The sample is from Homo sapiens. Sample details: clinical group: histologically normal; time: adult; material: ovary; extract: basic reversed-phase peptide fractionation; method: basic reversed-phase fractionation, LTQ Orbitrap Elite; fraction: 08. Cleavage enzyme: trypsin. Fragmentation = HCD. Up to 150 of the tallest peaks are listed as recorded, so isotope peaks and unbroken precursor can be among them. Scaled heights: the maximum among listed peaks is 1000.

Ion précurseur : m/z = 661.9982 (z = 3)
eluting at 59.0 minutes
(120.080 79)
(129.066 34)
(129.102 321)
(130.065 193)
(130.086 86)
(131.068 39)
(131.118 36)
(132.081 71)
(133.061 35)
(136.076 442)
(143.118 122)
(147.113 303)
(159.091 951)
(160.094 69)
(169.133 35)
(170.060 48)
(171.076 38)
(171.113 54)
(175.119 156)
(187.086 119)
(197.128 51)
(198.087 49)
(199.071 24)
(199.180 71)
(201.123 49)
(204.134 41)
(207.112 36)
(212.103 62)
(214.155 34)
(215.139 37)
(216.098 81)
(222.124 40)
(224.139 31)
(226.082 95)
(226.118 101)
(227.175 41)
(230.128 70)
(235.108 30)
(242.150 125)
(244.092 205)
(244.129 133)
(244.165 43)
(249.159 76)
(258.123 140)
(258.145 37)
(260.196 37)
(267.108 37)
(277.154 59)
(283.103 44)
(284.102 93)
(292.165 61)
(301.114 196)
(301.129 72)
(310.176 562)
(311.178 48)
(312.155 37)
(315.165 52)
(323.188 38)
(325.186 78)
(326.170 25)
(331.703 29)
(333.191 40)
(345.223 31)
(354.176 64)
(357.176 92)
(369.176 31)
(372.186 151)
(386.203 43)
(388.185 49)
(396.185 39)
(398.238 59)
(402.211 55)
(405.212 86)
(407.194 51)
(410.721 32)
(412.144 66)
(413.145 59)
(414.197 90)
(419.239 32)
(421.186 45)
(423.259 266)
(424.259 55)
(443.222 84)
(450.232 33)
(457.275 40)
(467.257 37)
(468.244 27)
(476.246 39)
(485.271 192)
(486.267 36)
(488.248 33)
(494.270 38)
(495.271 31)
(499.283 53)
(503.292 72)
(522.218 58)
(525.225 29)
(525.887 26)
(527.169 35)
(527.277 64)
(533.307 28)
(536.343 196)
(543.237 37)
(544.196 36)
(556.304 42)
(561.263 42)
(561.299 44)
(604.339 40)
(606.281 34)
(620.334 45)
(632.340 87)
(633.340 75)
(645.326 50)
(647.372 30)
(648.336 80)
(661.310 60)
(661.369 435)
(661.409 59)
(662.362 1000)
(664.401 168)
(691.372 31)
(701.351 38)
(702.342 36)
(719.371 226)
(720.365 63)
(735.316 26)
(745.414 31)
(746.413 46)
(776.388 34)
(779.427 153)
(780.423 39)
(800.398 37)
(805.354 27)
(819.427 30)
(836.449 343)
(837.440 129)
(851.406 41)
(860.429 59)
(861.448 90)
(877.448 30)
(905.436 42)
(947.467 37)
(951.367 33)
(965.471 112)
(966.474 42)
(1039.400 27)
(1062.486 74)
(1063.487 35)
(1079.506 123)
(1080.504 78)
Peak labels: 147.113 y1 +K, 310.176 y2 +Y, 423.259 y3 +I, 536.343 y4 +I, 664.401 y5 +Q, 779.427 y6 +N(deam), 836.449 y7 +G, 244.129 b2 +DK, 372.186 b3 +Q, 485.271 b4 +L, 648.336 b5 +Y, 719.371 b6 +A, 129.102 y1-H2O, 130.086 y1-NH3, 292.165 y2-H2O, 647.372 y5-NH3, 819.427 y7-NH3, 226.118 b2-H2O, 354.176 b3-H2O, 467.257 b4-H2O, 468.244 b4-NH3, 702.342 b6-NH3, 457.275 a4, 691.372 a6, 199.180 int(II-CO), 207.112 int(YA-CO), 214.155 int(QL-CO), 216.098 int(NE-CO), 226.082 int(NE-H2O), 227.175 int(II), 230.128 int(AW-CO), 235.108 int(YA), 242.150 int(QL), 244.092 int(NE), 249.159 int(LY-CO), 258.123 int(AW), 277.154 int(LY), 283.103 int(NEG-H2O), 301.114 int(NEG), 301.129 int(WN), 357.176 int(N(deam)QI), 405.212 int(QLY), 414.197 int(GN(deam)QI), 421.186 int(YAW), 476.246 int(QLYA), 533.307 int(KQLY), 136.076 imm. Y, 159.091 imm. W, 160.094 imm. W iso1, 311.178 y2 iso1, 424.259 y3 iso1
Potential peptides: {"DKQLYAWNEGN(deam)QIIYK": 0.95}
Elemental formula: C91H134N22O28; Share of listed intensity explained: 52%; Backbone bonds with an ion: 12 of 15; Protein match: Olfactomedin-like protein 1 (OLFML1, Q6UWY5); Location: 377-392; Species: Homo sapiens